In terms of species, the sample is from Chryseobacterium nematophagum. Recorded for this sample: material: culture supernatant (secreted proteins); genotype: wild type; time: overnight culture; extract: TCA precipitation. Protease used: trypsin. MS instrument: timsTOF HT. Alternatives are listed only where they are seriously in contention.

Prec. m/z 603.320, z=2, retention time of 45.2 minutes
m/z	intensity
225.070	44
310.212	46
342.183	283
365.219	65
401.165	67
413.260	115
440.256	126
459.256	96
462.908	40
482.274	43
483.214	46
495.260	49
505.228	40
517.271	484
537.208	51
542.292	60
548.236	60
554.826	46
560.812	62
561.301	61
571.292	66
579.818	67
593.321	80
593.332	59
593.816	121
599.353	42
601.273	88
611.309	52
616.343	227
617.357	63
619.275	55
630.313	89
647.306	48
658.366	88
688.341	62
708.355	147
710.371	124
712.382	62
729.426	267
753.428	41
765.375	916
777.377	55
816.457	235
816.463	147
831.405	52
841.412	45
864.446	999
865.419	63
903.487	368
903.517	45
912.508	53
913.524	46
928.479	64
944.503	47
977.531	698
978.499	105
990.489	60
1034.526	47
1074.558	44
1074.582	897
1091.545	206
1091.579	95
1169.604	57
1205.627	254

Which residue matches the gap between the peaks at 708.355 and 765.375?
Observed 57.020, residue mass 57.021, matched to glycine (G).

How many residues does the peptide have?
11 residues in total.

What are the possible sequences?
MPLVGDVEFAK
P(correct): 98%

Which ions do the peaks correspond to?
y8: 864.446
y7: 765.375
y10: 1074.582
y9: 977.531
b3: 342.183
prec: 1205.627
y6: 708.355
int GDVE: 401.165
y3: 365.219
y5: 593.332
int PLV: 310.212
b8: 841.412

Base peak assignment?
Ion: y8. m/z: 864.446. Corresponds to the last 8 residues (VGDVEFAK), charge 1+.

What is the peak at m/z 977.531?
The peak at m/z 977.531 comes from y9, that is, the last 9 residues (LVGDVEFAK), charge 1+.

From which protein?
3-phosphoglycerate dehydrogenase (D1632_09050, A0A3M7LE32), residues 123 to 133 (not unique: other genes encoding it, 1).

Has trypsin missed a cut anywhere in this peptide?
The peptide contains none.